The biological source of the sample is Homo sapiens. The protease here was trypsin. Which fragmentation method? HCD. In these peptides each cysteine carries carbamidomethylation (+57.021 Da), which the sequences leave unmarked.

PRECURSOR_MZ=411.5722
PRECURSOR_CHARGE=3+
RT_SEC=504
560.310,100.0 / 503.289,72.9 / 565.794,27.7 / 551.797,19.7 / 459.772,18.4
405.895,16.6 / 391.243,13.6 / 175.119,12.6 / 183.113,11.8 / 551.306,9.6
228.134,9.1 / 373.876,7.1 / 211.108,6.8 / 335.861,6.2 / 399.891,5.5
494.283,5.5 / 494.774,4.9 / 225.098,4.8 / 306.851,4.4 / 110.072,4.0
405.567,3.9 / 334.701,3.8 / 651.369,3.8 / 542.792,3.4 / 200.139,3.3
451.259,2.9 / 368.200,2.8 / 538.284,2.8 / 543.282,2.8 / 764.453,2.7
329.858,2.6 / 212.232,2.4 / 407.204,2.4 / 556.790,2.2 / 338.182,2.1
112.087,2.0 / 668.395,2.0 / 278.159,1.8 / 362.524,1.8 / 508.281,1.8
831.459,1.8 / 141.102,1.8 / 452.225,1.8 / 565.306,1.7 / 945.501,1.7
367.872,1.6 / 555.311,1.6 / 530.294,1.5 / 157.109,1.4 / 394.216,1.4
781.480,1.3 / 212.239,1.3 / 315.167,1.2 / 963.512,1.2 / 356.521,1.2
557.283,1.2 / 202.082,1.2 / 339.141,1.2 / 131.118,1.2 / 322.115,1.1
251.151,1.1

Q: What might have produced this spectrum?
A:
#1 LNSHLLSHRR | 0.99

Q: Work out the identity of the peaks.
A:
mz,ion
110.072,H immonium
112.087,R-NH3 immonium
157.109,y1-H2O
175.119,y1
200.139,a2
202.082,internal-NS
211.108,b2-NH3
225.098,internal-SH
228.134,b2
251.151,internal-HL
278.159,y4++
306.851,y7+++
315.167,b3
334.701,y5++
335.861,y8+++
338.182,internal-SHL
339.141,internal-NSH
373.876,y9+++
391.243,y6++
405.567,prec-H2O+++
405.895,prec-NH3+++
452.225,b4
459.772,y7++
494.283,y8-H2O++
494.774,y8-NH3++
503.289,y8++
538.284,y4-NH3
551.306,y9-H2O++
551.797,y9-NH3++
555.311,y4
560.310,y9++
565.306,b5
651.369,y5-NH3
668.395,y5
764.453,y6-NH3
781.480,y6